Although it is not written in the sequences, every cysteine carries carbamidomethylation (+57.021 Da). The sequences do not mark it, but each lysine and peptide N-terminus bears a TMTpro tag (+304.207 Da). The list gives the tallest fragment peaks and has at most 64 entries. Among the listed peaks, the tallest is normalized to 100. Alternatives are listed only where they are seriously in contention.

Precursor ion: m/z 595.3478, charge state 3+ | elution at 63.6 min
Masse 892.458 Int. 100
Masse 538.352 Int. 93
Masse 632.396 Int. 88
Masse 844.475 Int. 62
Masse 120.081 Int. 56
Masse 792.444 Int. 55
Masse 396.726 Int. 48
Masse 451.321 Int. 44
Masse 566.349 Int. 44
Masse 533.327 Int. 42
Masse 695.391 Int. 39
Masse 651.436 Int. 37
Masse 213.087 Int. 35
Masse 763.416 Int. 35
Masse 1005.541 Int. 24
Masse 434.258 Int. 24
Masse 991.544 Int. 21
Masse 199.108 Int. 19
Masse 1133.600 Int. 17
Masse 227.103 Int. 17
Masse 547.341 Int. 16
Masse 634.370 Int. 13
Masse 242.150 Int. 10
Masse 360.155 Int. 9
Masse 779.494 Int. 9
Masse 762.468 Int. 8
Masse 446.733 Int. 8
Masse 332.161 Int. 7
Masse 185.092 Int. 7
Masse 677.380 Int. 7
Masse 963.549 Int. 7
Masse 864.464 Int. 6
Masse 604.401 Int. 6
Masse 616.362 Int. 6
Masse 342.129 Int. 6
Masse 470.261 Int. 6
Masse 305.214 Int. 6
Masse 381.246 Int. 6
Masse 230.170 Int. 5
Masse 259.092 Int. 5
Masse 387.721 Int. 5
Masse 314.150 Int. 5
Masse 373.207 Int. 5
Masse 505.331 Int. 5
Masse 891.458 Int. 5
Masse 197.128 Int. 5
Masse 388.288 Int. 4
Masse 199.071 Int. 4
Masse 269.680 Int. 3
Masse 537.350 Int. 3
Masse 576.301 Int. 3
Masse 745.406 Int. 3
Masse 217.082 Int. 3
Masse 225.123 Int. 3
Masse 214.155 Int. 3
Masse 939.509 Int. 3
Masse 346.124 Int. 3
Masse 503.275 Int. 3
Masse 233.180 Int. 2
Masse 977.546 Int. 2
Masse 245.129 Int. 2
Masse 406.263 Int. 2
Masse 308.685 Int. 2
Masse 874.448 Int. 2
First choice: EISEELQISK
P(correct): 0.99
Other contenders: none
Mods: only the fixed ones
Formula: C66[13C]14H136N14[15N]4O26
Calculated mass: 1783.0224 Da
Bonds covered: 9 of 9
Source protein: EPM2A-interacting protein 1 (Epm2aip1, Q8VEH5)
Identified fragments: b(5) 892.458 | y(2) 538.352 | y(1) 451.321 | y(3) 651.436 | b(4) 763.416 | b(6) 1005.541 | b(1) 434.258 | b(7) 1133.600 | b(2) 547.341 | b(3) 634.370 | y(4) 779.494 | y(4)-NH3 762.468 | a(5) 864.464 | b(3)-H2O 616.362 | tag ion 305.214 | y(4)-H2O++ 381.246 | y(2)++ 269.680 | b(4)-H2O 745.406 | internal-SEE 346.124 | a(6) 977.546 | a(1) 406.263 | b(5)-H2O 874.448

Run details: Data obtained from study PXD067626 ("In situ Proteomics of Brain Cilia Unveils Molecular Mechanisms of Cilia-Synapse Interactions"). The sample derives from Mus musculus. Recorded for this sample: extract: streptavidin-enriched biotinylated proteins; fraction: fraction 4. Proteins were subjected to digestion with trypsin. Fragmentation | HCD.